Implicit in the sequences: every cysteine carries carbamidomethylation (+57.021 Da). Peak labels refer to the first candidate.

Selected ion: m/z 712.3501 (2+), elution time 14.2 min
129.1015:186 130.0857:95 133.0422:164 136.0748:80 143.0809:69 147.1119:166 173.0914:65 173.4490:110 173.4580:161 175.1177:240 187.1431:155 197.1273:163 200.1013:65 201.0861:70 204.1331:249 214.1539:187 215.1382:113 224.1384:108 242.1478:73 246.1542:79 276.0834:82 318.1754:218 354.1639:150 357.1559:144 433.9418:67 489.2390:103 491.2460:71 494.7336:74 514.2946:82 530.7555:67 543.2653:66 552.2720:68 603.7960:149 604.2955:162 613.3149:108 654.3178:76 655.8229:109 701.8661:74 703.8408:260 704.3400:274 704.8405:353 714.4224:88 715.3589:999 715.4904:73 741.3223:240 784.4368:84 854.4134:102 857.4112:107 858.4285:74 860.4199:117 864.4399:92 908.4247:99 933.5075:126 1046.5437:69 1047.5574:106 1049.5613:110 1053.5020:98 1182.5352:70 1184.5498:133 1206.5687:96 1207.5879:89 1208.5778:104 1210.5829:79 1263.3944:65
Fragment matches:
| m/z | ion |
|---|---|
| 704.8405 | precursor-NH3 2+ 2nd isotope |
| 704.3400 | precursor-NH3 2+ isotope |
| 703.8408 | precursor-NH3 2+ |
| 741.3223 | y6 |
| 175.1177 | y1 |
| 214.1539 | a2 |
| 354.1639 | b3-NH3 |
| 224.1384 | b2-H2O |
| 489.2390 | y4 |
| 854.4134 | y7 |
| 1053.5020 | y9 |
| 242.1478 | b2 |
| 1182.5352 | y10 |
| 552.2720 | b5-H2O |
Sequence: QLEAQLHDANER
Confidence: confident
Chemical formula: C58H94N20O22; Precursor mass error: +0.3 ppm; Intensity explained: 27%; Bonds covered: 6 of 11; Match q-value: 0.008; Source protein: Probable ATP-binding protein YheS (yheS, P63390); Residues: 93-104; Taxon: Escherichia coli; Precursor neutral mass: 1422.686 Da; Stretches of unproven order: Q1-L2, A4-Q5, H7-D8, A9-E11

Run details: The sample originates from Escherichia coli. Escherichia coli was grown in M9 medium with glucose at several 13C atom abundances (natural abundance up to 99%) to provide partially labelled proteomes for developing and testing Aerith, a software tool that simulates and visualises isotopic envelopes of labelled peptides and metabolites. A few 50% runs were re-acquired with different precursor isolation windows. Proteolytic enzyme: trypsin. MS2 spectra: HCD, acquired on Orbitrap Fusion.